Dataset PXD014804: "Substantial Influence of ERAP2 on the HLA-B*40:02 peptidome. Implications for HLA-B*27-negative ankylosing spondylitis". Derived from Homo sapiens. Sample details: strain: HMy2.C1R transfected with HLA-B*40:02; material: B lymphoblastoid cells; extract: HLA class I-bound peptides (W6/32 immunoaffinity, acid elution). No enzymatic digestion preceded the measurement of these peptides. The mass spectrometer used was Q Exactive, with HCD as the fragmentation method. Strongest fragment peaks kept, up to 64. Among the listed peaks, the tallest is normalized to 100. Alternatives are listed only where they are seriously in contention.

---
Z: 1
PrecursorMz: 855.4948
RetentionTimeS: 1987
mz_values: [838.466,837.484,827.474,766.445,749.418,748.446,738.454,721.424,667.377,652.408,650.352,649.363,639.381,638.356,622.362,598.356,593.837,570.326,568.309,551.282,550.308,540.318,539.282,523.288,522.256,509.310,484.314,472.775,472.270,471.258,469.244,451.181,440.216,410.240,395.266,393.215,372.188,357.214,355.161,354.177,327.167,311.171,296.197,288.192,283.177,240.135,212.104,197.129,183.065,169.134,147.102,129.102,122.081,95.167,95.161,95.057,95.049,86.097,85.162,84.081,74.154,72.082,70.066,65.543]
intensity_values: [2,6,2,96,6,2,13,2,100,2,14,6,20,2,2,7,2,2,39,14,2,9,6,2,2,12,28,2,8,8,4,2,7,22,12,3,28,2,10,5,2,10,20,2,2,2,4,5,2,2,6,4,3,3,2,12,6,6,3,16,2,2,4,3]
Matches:
1. KENPVVVA, probability 99%
Molecular formula: C38H66N10O12
Calculated monoisotopic mass: 854.4862 Da
Share of listed intensity explained: 78%
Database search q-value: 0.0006
Source protein: AN1-type zinc finger protein 5 (ZFAND5, O76080)
Protein's organism: Homo sapiens
Neutral mass: 854.488 Da
Peak assignments:
288.192  y3
484.314  y5
598.356  y6
372.188  b3
469.244  b4
568.309  b5
667.377  b6
766.445  b7
551.282  b5-NH3
649.363  b6-H2O
650.352  b6-NH3
749.418  b7-NH3
540.318  a5
639.381  a6
738.454  a7
837.484  precursor-H2O
838.466  precursor-NH3
169.134  internal PV-CO
197.129  internal PV
212.104  internal NP
296.197  internal PVV
311.171  internal NPV
395.266  internal PVVV
410.240  internal NPVV
440.216  internal ENPV
70.066  immonium P
72.082  immonium V
84.081  immonium K-NH3